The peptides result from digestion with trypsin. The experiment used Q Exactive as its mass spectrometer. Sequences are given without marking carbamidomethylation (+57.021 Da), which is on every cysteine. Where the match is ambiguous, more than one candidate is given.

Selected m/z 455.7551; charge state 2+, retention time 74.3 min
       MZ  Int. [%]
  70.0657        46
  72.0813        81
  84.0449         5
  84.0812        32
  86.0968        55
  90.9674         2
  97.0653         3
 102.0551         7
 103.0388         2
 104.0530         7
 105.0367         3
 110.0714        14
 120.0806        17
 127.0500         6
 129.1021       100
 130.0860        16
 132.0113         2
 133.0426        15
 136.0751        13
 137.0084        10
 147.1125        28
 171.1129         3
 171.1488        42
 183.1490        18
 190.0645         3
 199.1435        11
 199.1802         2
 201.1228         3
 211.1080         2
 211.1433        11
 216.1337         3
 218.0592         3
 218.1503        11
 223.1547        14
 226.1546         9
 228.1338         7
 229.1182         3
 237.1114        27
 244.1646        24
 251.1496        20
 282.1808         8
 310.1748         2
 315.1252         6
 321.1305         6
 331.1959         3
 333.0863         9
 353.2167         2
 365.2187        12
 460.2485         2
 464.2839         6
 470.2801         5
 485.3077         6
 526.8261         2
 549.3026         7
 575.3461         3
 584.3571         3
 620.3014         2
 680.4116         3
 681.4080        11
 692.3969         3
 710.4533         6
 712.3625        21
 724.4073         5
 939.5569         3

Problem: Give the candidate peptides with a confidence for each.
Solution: VVYAFSPK
Assignment confidence: almost certain, 99%

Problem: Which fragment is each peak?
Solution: imm(P) 70.0657, imm(V) 72.0813, imm(K-NH3) 84.0812, imm(F) 120.0806, y(1)-H2O 129.1021, y(1)-NH3 130.0860, imm(Y) 136.0751, y(1) 147.1125, a(2) 171.1488, b(2) 199.1435, y(2)-H2O 226.1546, y(2) 244.1646, y(3) 331.1959, y(4)-H2O 460.2485, y(5) 549.3026, y(6) 712.3625
Likely co-fragmented peptide: CGDLVFAK/2 at m/z 455.23, with b(2) 218.0592, y(2) 218.1503, b(3) 333.0863, y(3) 365.2187, y(4) 464.2839, y(6) 692.3969